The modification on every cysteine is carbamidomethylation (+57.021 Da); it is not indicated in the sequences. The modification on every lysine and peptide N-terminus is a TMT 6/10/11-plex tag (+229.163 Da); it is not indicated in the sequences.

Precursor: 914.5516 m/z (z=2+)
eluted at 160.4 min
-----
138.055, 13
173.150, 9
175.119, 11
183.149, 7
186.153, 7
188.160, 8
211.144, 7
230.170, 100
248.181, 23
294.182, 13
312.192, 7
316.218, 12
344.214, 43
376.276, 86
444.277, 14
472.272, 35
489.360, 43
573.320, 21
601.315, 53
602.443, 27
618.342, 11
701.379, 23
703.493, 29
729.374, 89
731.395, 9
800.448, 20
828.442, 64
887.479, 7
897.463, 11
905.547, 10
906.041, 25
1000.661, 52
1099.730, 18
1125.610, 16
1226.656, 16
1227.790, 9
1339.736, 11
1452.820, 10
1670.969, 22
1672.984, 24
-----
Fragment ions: 230.170 [intact tag]; 729.374 [b4]; 376.276 [y1]; 828.442 [b5]; 601.315 [b3]; 1000.661 [y7]; 344.214 [b1]; 489.360 [y2]; 472.272 [b2]; 703.493 [y4]; 602.443 [y3]; 906.041 [parent-NH3(2+)]; 701.379 [a4]; 573.320 [a3]; 800.448 [a5]; 1099.730 [y8]; 1125.610 [b8]; 1226.656 [b9]; 444.277 [a2]; 294.182 [int(PLT-H2O)]; 316.218 [a1]; 1339.736 [b10]; 897.463 [b6-H2O]; 1452.820 [b11]; 905.547 [parent-H2O(2+)]; 1227.790 [y9]; 211.144 [int(PL)]; 312.192 [int(PLT)]; 183.149 [int(PL-CO)]
Best candidate: NQEQVSPLTLLK
Reliability: 99%
Other possibilities: n/a
Elemental formula: C76[13C]8H144N18[15N]2O24 | Cleavages seen: 9 of 11 | Stretches of unproven order: S6-L8

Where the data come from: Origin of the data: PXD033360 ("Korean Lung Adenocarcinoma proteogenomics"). The specimen is from Homo sapiens. Sample conditions: material: lung tissue; clinical group: never-smoker lung adenocarcinoma without EGFR or ALK alteration; extract: tryptic peptides, high-pH reversed-phase fraction, global proteome; fraction: 9. Cleavage enzyme: trypsin. Which instrument and fragmentation? Q Exactive and HCD.